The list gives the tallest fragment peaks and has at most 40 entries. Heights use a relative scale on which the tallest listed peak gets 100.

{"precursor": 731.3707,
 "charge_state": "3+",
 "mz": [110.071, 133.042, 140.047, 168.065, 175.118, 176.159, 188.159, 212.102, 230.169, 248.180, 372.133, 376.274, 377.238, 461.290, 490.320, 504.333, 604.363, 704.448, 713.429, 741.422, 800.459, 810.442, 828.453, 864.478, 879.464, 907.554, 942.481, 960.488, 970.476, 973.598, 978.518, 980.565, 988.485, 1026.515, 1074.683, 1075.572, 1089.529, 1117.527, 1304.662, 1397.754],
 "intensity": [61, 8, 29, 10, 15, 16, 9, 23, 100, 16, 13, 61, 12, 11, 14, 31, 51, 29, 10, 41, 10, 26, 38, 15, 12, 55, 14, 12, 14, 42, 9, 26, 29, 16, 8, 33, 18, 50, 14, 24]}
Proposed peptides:
1. [TMT6plex]-FINHSC[Carbamidomethyl]EPNC[Carbamidomethyl]VTQK[TMT6plex] [almost certain]
Mods: a TMT 6/10/11-plex tag on the N-terminus, carbamidomethylation on C6, carbamidomethylation on C10 and a TMT 6/10/11-plex tag on K14
Matched intensity: 69%
Species: Nematostella vectensis
Observed mass: 2191.090 Da
Interpreted peaks:
cleaved tag: 230.169
immonium H: 110.071
y1: 376.274
b3: 604.363
b7: 1117.527
b4: 741.422
b5: 828.453
y7: 1075.572
y2: 504.333
b6: 988.485
y4: 704.448
b5-H2O: 810.442
int. PN: 212.102
a7: 1089.529
y5: 864.478
b2: 490.320
b6-H2O: 970.476
int. PNC[Carbamidomethyl]: 372.133
b1: 377.238
a6: 960.488
a5: 800.459
a4: 713.429
y6: 978.518
immonium C(cam): 133.042

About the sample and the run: Organism(s): Nematostella vectensis. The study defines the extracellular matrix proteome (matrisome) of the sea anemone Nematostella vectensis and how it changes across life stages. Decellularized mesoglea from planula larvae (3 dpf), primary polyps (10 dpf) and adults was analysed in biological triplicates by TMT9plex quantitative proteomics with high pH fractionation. The sample: material: decellularized mesoglea (extracellular matrix). Protein cleavage by trypsin. Acquisition instrument: Q Exactive.